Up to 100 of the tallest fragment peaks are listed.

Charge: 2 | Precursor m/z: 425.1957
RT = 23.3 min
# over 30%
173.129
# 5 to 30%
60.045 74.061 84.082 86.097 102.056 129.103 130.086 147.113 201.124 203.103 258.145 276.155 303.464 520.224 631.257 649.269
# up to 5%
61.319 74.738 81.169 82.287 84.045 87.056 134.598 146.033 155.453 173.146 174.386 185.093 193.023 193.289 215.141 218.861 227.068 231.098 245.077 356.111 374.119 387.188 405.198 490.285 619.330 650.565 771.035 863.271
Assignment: SLEDEEK
Conf.: high, 99%
Modifications: none
Intensity explained: 76%
Cleavages seen: 5 of 6
Protein: 26S proteasome non-ATPase regulatory subunit 14 (Rpn11, Q9V3H2)
Precursor neutral mass: 848.377 Da
Explained peaks: 173.129 is a(2), 649.269 is y(5), 86.097 is imm L/I, 201.124 is b(2), 147.113 is y(1), 258.145 is y(2)-H2O, 276.155 is y(2), 631.257 is y(5)-H2O, 520.224 is y(4), 129.103 is y(1)-H2O, 102.056 is imm E, 84.082 is imm K-NH3, 130.086 is y(1)-NH3, 60.045 is a(1), 387.188 is y(3)-H2O, 405.198 is y(3), 374.119 is internal-EDE, 84.045 is imm E-H2O, 227.068 is internal-ED-H2O, 245.077 is internal-ED, 356.111 is internal-EDE-H2O

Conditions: Species: Drosophila melanogaster. Conditions of this sample: material: cultured cells; medium: Schneider's Drosophila medium; time: 48 h. The sample was digested using trypsin. Peptides were fragmented with HCD and the spectra were recorded on Q Exactive HF.